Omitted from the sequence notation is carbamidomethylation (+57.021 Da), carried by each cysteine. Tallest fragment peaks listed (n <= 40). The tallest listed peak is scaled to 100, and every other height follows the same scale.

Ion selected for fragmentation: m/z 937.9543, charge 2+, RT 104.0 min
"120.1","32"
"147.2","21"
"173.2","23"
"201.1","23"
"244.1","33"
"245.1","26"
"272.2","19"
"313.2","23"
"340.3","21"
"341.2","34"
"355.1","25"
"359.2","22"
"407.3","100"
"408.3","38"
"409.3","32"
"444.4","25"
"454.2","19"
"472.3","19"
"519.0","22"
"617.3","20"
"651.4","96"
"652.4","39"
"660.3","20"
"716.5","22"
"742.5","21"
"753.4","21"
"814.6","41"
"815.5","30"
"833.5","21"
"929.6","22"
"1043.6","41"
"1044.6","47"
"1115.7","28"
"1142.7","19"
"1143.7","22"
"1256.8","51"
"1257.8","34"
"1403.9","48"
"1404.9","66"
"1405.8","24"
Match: N[Deamidated]GVSLFNVNDYPFPYK
Probability correct: 98%
Modified residues: deamidation on N1
Calculated monoisotopic mass: 1873.8887 Da
Mass error: +2.9 ppm
Bond coverage: 12 of 15
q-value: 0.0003
Protein: Ribosomal protein L15, putative (TGME49_253800, S8GIU7)
Species: Toxoplasma gondii
Residues whose order the peaks leave open: N1-G2, P12-F13, P14-Y15
Matched peaks: 120.1 [imm F], 147.2 [y1], 173.2 [b2], 244.1 [a3], 272.2 [b3], 341.2 [b4-H2O], 359.2 [b4], 407.3 [y3], 408.3 [y3 13C], 444.4 [a5], 454.2 [b5-H2O], 472.3 [b5], 651.4 [y5], 652.4 [y5 13C], 716.5 [b7-NH3], 814.6 [y6], 929.6 [y7], 1043.6 [y8], 1044.6 [b10-NH3], 1142.7 [y9], 1256.8 [y10], 1257.8 [y10 13C], 1403.9 [y11]

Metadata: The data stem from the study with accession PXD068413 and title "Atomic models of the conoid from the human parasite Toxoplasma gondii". The sample was prepared from Toxoplasma gondii. Enzyme: trypsin. What were the spectra measured on? Orbitrap Eclipse. Expect fragment mass errors of up to 0.5 m/z.